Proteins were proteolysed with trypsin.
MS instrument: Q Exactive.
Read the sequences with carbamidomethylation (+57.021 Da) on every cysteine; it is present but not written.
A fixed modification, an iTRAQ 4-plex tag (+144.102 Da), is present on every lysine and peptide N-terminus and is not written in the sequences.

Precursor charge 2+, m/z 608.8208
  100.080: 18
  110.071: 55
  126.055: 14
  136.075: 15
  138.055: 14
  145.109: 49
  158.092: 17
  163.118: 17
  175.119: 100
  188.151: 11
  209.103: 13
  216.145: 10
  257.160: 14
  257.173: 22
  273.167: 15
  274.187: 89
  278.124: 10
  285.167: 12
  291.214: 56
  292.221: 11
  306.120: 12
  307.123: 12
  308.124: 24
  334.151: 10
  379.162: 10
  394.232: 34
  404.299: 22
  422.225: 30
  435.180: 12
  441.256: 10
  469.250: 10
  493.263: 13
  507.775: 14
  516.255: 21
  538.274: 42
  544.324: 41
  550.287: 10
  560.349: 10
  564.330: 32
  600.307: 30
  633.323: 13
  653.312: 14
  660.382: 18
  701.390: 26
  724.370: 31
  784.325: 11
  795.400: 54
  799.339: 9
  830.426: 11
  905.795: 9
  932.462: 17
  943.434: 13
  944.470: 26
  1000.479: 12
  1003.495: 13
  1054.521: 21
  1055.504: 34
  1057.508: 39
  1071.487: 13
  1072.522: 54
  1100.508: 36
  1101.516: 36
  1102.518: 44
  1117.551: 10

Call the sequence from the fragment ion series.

Taking the precursor at m/z 608.8208 with its charge of 2+, we get a neutral mass of 1215.627 Da.

Series: y; read from: C-terminus; start: water plus a proton (19.018):
y1 291.214: +272.196 = K(+144.10)
y2 404.299: +113.085 = L/I
y3 564.330: +160.031 = C(+57.02)
y4 701.390: +137.060 = H
y5 830.426: +129.036 = E
y6 944.470: +114.044 = N
From the last y ion to the whole peptide (MH+): 272.16 = Q with the terminal +144.10

From the N-terminus, the b series, with one proton (1.007) as its origin:
b1 273.167: +272.160 = Q with the terminal +144.10
b3 516.255: +243.088 = possibly D + Q, or E + N, or G + W (order not shown)
b4 653.312: +137.057 = H
Last b ion to MH+ minus water: 545.31 = a gap of unknown composition

The peptide QNEHCLK is the match, with a theoretical mass of 1215.627 Da. The ladders do not distinguish L from I.

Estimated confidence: 99%
Peaks accounted for:
y1-NH3	274.19
y1	291.21
immonium H	110.07
whole tag	145.11
y3	564.33
p-NH3²⁺	600.31
y4	701.39
y6	944.47
y2	404.30
b3	516.26
b1	273.17
b4	653.31
y5	830.43